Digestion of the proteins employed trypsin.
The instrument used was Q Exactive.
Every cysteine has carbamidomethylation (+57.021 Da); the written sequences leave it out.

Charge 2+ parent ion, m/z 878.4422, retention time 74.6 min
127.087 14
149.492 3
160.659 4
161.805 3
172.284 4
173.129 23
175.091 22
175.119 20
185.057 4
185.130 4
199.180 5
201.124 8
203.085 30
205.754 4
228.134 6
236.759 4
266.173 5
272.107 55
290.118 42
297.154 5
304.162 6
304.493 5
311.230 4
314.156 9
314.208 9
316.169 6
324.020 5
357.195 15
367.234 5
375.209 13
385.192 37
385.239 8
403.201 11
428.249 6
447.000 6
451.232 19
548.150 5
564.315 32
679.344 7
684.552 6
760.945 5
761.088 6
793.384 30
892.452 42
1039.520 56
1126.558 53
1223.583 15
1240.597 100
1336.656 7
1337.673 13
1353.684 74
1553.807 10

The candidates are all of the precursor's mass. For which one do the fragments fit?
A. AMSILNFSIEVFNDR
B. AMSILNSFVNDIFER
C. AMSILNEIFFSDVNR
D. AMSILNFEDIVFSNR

B, sequence AMSILNSFVNDIFER. Ion types: b and y; matched: 9 for A, 15 for B, 8 for C and 8 for D.

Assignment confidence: high, 99%
Fragment assignments:
| m/z | ion |
|---|---|
| 175.12 | y(1) +R |
| 304.16 | y(2) +E |
| 451.23 | y(3) +F |
| 564.32 | y(4) +I |
| 679.34 | y(5) +D |
| 793.38 | y(6) +N |
| 892.45 | y(7) +V |
| 1039.52 | y(8) +F |
| 1126.56 | y(9) +S |
| 1240.60 | y(10) +N |
| 1353.68 | y(11) +L |
| 1553.81 | y(13) +SI |
| 203.09 | b(2) +AM |
| 290.12 | b(3) +S |
| 403.20 | b(4) +I |
| 1223.58 | y(10)-NH3 |
| 1336.66 | y(11)-NH3 |
| 272.11 | b(3)-H2O |
| 385.19 | b(4)-H2O |
| 175.09 | a(2) |
| 375.21 | a(4) |
| 173.13 | int. SI-CO |
| 201.12 | int. SI |
| 228.13 | int. LN |
| 314.21 | int. SIL |
| 428.25 | int. SILN |